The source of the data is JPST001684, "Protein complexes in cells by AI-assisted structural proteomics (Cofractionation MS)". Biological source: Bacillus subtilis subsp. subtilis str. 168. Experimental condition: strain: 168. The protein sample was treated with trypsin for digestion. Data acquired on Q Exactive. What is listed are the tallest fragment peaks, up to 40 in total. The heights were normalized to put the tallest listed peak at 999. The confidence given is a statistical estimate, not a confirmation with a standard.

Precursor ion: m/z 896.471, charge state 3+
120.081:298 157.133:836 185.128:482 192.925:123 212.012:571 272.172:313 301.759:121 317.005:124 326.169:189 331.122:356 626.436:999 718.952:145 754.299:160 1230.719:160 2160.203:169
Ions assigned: y5 626.436; y11 1230.719; b2 185.128; a2 157.133; int. PDI 326.169; int. TND 331.122; F immonium 120.081
Putative peptide: ALTNDPDILLM(ox)DEAFSALDPLIRK - 60%
Precursor neutral mass: 2686.391 Da